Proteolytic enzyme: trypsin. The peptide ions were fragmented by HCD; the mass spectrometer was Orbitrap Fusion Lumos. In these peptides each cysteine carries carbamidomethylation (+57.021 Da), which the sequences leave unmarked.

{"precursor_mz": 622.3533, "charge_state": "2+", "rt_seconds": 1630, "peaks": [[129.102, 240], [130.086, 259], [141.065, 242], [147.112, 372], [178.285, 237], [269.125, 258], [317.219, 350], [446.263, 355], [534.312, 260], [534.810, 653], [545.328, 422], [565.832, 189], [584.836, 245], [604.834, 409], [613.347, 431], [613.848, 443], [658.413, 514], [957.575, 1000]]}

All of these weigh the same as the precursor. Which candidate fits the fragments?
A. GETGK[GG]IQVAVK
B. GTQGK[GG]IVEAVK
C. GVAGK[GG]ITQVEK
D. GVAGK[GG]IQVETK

GTQGK[GG]IVEAVK, choice B. Matching the b and y ions to the spectrum gives 2 for A, 6 for B, 1 for C and 1 for D.

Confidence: 99%
Peak annotations: 957.575: y8, 534.810: y9-NH3^2, 658.413: y6, 613.848: precursor-NH3^2, 613.347: precursor-H2O^2, 545.328: y5, 147.112: y1, 446.263: y4, 317.219: y3, 534.312: y9-H2O^2, 130.086: y1-NH3, 269.125: b3-H2O, 584.836: y10-H2O^2, 141.065: b2-H2O, 129.102: y1-H2O